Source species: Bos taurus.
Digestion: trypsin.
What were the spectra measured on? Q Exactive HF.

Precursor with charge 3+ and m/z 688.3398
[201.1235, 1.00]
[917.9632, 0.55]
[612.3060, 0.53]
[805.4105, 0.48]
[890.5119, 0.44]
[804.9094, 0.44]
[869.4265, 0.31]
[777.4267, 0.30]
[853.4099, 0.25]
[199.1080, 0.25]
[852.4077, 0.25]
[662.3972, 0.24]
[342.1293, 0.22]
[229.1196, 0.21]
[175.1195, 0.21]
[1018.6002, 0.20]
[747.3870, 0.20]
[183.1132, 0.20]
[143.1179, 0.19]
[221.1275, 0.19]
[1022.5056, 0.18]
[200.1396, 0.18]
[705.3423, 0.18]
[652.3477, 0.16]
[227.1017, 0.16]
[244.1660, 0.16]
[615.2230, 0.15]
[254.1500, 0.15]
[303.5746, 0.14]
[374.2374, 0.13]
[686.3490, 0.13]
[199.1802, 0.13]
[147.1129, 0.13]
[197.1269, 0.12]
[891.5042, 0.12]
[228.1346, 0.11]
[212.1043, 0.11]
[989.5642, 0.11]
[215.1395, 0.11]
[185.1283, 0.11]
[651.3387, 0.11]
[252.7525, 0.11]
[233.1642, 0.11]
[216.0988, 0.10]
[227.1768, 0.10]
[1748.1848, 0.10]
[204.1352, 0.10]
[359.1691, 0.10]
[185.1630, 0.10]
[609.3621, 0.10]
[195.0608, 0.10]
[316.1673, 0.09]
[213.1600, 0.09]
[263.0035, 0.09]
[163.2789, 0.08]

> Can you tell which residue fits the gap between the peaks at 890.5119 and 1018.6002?
Difference 128.0883, in line with lysine (K) (residue mass 128.0950).

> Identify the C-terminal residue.
Arginine, i.e. R.

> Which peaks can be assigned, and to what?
{"y1": 175.12, "y5": 662.40, "y6": 777.43, "y7": 890.51, "y8": 1018.60, "y13^2": 747.39, "y14^2": 804.91, "y15^2": 869.43, "y16^2": 917.96, "y16^3": 612.31, "b2": 229.12, "a2": 201.12, "internal PED": 342.13, "internal PEDSAD": 615.22, "y14^2 M+1": 805.41}

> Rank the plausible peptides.
1) DIPEDSADMAKLDFNLIR - 0.99